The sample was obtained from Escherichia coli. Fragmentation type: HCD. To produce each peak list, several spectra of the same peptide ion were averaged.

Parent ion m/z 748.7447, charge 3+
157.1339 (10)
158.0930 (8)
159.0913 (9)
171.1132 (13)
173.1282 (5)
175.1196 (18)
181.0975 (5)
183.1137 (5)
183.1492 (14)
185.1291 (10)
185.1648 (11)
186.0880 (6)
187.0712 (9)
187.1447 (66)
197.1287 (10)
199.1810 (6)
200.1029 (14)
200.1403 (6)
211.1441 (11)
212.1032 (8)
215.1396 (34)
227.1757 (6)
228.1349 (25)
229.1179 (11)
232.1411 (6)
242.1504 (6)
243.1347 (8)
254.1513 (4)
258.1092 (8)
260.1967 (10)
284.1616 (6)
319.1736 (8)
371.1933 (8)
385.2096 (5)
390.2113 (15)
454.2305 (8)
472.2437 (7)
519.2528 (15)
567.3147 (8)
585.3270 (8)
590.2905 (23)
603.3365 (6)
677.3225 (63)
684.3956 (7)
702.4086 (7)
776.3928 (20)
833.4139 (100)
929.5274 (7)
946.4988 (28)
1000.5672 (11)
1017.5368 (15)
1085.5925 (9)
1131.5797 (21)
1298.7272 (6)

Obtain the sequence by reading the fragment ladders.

The neutral mass is 2243.212 Da for the 3+ precursor at m/z 748.7447.

y series read C-terminus first; origin at water plus a proton (19.018):
y1 175.1196: +156.1018 = R
y2 232.1411: +57.0215 = G
y3 319.1736: +87.0325 = S
y4 390.2113: +71.0377 = A
y5 519.2528: +129.0415 = E
y6 590.2905: +71.0377 = A
y7 677.3225: +87.0320 = S
y8 776.3928: +99.0703 = V
y9 833.4139: +57.0211 = G
y10 946.4988: +113.0849 = L/I
y11 1017.5368: +71.0380 = A
y12 1131.5797: +114.0429 = N
End of the y ladder to MH+: 1112.64 = a stretch of undetermined residues

b series, N-terminal end first, starting from the mass of a proton (1.007):
b2 215.1396: +214.1323 = possibly L/I + T
b 603.3365: +388.1969 = a stretch of undetermined residues
b 702.4086: +99.0721 = V
b 929.5274: +227.1188 = possibly A + R, or L/I + N, or Q + V
b 1000.5672: +71.0398 = A
b 1298.7272: +298.1600 = a stretch of undetermined residues

b 1000.5672 plus y 1131.5797 differs from the neutral mass plus two protons by 113.08 = L/I

Result: [gap 214.1323][gap 388.1969]V[gap 227.1188]ALNALGVSAEASGR, incomplete where a mass is shown. Read L as L or I.

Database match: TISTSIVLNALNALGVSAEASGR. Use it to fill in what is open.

- TI: calculated 214.132, observed 214.1323
- STSI: calculated 388.196, observed 388.1969
- LN: calculated 227.127, observed 227.1188
Total: 2243.212 Da calculated, 2243.212 Da from the precursor.

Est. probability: 99%
Annotation: y1 +R 175.1196; y2 +G 232.1411; y3 +S 319.1736; y4 +A 390.2113; y5 +E 519.2528; y6 +A 590.2905; y7 +S 677.3225; y8 +V 776.3928; y9 +G 833.4139; y10 +L 946.4988; y11 +A 1017.5368; y12 +N 1131.5797; b2 +TI 215.1396; b6 603.3365; b7 +V 702.4086; b9 +LN 929.5274; b10 +A 1000.5672; b13 +LNA 1298.7272; y1-NH3 158.0930; b2-H2O 197.1287; b3-H2O 284.1616; b4-H2O 385.2096; b5-H2O 472.2437; b6-H2O 585.3270; b7-H2O 684.3956; a2 187.1447; AL-CO internal 157.1339; LG internal 171.1132; AL internal 185.1291; NA internal 186.0880; LN-CO internal 200.1403; LN internal 228.1349; ALG internal 242.1504